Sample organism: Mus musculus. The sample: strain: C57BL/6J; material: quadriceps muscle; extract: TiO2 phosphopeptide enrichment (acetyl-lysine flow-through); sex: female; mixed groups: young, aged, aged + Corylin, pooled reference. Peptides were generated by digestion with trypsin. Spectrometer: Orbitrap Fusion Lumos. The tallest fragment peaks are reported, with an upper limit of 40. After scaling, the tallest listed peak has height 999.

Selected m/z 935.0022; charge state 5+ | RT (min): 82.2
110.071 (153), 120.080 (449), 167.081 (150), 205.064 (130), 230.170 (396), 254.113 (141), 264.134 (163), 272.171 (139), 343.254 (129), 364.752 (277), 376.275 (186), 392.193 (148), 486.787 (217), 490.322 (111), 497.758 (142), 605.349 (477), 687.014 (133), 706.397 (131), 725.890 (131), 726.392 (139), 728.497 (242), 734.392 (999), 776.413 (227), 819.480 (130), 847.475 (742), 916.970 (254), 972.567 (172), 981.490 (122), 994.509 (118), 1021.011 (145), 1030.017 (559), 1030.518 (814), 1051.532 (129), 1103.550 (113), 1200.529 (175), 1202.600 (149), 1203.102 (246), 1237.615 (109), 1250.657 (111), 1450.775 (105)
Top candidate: (tmt)-IFDEIM(ox)GC(mmts)FC(mmts)DS(ph)PPQS(ph)PTFPESGHTSLYDEDK(tmt)VPR
Certainty: fairly confident
Could also be: none
Molecular formula: C191[13C]8H300N44[15N]2O69P2S5
Intensity explained: 89%
Bonds covered: 19 of 34
Neutral mass: 4669.975 Da
Order not fixed by the main ion series: F9-S16, P17-T18, S22-H24, S26-L27, Y28-D29, E30-D31, K32-V33, P34-R35
What each peak is: 110.07 = Imm-H, 120.08 = Imm-F, 205.06 = internal M(ox)G, 230.17 = intact tag, 272.17 = y2, 343.25 = b1, 364.75 = y4++, 486.79 = y6++, 490.32 = b2, 605.35 = b3, 687.01 = y16+++, 706.40 = a4, 725.89 = y10++, 726.39 = y10++ iso1, 728.50 = y4, 734.39 = b4, 776.41 = y11++, 819.48 = a5, 847.48 = b5, 916.97 = y14++, 972.57 = y6, 981.49 = y15++, 994.51 = b6, 1021.01 = y16-H2O++, 1030.02 = y16++, 1030.52 = y16++ iso1, 1051.53 = b7, 1103.55 = y17++, 1200.53 = b8, 1202.60 = y19++, 1203.10 = y19++ iso1, 1250.66 = y8, 1450.78 = y10